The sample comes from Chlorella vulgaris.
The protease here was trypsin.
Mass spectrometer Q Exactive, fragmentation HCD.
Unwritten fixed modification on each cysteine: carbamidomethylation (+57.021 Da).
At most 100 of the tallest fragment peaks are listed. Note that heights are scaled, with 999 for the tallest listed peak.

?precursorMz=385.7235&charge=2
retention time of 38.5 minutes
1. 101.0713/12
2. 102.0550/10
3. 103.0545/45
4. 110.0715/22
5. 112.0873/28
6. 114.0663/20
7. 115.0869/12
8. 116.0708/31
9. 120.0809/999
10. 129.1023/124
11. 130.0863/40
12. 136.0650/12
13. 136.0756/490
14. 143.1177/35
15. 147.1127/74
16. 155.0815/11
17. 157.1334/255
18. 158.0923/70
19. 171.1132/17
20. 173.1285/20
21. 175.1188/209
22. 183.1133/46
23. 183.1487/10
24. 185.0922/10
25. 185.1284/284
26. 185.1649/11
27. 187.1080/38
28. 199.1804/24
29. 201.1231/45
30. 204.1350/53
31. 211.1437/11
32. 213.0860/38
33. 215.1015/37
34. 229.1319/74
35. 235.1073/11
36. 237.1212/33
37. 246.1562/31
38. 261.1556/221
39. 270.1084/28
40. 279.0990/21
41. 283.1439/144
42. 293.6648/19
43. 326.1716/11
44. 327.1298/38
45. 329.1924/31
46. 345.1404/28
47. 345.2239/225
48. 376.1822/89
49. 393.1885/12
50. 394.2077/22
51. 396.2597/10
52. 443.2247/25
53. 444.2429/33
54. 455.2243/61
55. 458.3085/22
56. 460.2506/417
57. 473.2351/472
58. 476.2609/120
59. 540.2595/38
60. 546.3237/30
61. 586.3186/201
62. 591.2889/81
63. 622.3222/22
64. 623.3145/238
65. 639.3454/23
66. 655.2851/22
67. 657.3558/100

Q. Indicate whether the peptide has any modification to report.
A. Nope.

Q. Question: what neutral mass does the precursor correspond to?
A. The m/z less the proton mass (1.00728), all multiplied by 2, is 769.432 Da.

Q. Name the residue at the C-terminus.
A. Lysine, written K.

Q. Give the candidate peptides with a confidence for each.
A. {"LALPDGGK": "99%"}

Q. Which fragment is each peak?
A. 147.11 -> y1; 204.14 -> y2; 261.16 -> y3; 376.18 -> y4; 473.24 -> y5; 237.12 -> y5++; 586.32 -> y6; 293.66 -> y6++; 657.36 -> y7; 185.13 -> b2; 129.10 -> y1-H2O; 130.09 -> y1-NH3; 187.11 -> y2-NH3; 455.22 -> y5-H2O; 639.35 -> y7-H2O; 157.13 -> a2; 270.11 -> internal PDG; 326.17 -> internal LPD; 327.13 -> internal PDGG